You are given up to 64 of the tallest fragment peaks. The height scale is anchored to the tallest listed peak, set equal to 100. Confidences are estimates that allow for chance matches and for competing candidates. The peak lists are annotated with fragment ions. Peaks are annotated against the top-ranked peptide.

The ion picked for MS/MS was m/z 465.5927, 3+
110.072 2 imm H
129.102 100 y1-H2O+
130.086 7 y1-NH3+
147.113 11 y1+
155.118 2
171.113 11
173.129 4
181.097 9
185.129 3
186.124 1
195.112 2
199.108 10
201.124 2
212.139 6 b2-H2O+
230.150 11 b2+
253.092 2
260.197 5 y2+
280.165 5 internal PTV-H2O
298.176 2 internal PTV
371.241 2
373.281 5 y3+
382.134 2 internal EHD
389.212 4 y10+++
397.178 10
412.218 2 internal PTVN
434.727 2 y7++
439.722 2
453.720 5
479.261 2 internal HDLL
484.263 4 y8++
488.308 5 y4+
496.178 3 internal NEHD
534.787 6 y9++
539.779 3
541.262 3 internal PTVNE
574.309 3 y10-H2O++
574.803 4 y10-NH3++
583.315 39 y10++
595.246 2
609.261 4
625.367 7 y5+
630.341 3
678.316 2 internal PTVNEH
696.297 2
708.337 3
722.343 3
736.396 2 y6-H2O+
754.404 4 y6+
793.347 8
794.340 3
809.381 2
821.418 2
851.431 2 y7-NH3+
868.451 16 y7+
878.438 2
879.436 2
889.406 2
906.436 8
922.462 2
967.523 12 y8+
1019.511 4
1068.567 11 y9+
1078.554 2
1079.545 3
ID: TKPTVNEHDLLK
Conf.: 0.99
Modifications: none; Elemental formula: C61H103N17O20; Precursor mass error: -0.2 ppm; Source protein: Vacuolar protein sorting-associated protein 4B (VPS4B, O75351); Species: Homo sapiens

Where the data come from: Sample species: Homo sapiens. These are HCD spectra.